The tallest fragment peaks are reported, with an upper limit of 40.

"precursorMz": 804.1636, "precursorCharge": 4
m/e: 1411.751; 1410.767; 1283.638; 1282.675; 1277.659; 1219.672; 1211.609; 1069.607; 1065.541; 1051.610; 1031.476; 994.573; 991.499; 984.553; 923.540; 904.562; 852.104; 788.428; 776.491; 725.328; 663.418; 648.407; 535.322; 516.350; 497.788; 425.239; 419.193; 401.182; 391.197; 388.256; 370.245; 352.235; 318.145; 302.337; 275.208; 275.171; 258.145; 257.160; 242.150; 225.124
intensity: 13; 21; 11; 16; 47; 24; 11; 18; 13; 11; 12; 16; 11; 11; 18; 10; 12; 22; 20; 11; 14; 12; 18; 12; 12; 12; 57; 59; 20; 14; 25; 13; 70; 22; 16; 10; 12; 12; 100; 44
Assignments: nothing assigned
Proposed peptide: unidentified

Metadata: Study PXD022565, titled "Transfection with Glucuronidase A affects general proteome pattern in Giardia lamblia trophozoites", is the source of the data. Taxonomy: Giardia duodenalis assemblage B. Sample details: strain: WBC6; material: trophozoites; genotype: wild type (untransfected); medium: modified TYI-S-33. Protein digestion was performed with trypsin. Instrument: Q Exactive HF, HCD.